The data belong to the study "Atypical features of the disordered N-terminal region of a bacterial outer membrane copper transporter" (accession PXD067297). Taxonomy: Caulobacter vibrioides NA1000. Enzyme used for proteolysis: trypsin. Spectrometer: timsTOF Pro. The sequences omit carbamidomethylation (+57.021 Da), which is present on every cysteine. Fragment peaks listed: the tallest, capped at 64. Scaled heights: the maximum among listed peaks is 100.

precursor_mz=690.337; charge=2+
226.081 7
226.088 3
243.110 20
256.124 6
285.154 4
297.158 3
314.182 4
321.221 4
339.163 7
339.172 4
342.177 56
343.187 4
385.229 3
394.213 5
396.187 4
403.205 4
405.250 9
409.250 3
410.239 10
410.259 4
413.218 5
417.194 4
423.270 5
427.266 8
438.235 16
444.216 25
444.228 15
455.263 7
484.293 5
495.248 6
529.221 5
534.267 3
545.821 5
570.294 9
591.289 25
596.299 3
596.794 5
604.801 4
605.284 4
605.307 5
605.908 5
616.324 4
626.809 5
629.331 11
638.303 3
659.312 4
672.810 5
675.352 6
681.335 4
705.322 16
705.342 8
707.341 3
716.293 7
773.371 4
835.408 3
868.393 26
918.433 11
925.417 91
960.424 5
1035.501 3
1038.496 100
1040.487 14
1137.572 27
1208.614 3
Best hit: NGAVLGYNFPGDR
Match probability: 99%
Mods: none | Elemental formula: C61H90N18O19 | Theoretical neutral mass: 1378.6630 Da | Cleavages seen: 8 of 12 | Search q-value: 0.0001 | Protein: Outer membrane protein assembly factor BamD (bamD, Q9A6U9) | Location: 233-245 | Protein's organism: Caulobacter vibrioides
What each peak is: 444.216 -> y4, 591.289 -> y5, 705.322 -> y6, 868.393 -> y7, 925.417 -> y8, 1038.496 -> y9, 1137.572 -> y10, 1208.614 -> y11, 604.801 -> y11(2+), 243.110 -> b3, 342.177 -> b4, 455.263 -> b5, 675.352 -> b7, 596.299 -> y11-NH3(2+), 226.081 -> b3-NH3, 438.235 -> b5-NH3, 495.248 -> b6-NH3, 918.433 -> b9-H2O, 314.182 -> a4, 427.266 -> a5, 681.335 -> p-H2O(2+), 605.307 -> y11(2+) M+1